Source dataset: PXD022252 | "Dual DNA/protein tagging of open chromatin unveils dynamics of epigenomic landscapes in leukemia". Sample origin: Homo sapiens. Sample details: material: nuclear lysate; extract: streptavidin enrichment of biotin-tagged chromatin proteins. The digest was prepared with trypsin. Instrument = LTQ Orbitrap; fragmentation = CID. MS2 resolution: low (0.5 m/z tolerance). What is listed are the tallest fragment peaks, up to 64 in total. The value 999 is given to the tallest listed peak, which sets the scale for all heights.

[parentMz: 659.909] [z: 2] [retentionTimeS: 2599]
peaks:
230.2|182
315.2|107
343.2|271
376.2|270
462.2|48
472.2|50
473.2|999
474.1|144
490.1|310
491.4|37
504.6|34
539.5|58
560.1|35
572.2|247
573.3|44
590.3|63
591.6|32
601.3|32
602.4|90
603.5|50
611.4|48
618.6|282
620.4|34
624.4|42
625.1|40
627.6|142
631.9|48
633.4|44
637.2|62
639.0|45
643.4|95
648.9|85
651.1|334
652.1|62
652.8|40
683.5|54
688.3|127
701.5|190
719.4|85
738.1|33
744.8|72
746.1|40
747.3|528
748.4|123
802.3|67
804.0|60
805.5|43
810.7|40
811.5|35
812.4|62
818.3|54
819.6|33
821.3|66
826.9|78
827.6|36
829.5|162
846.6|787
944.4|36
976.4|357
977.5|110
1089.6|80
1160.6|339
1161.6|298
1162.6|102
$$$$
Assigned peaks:
376.2: y1+ +K(tmt)
473.2: y2+ +P
572.2: y3+ +V
701.5: y4+ +E
829.5: y5+ +Q
976.4: y6+ +F
343.2: b1+ +(tmt)-L
490.1: b2+ +F
618.6: b3+ +Q
747.3: b4+ +E
846.6: b5+ +V
812.4: y5-NH3+
472.2: b2-H2O+
601.3: b3-NH3+
315.2: a1+
462.2: a2+
590.3: a3+
719.4: a4+
651.1: p-H2O++
474.1: y2+ M+1
573.3: y3+ M+1
748.4: b4+ M+1
977.5: y6+ M+1
Peptide: (tmt)-LFQEVPK(tmt)
Estimated confidence: high, 99%
Modifications: a TMT 6/10/11-plex tag on the N-terminus and a TMT 6/10/11-plex tag on K7 | Molecular formula: C57[13C]8H105N11[15N]2O15 | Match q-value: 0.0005 | Precursor neutral mass: 1317.803 Da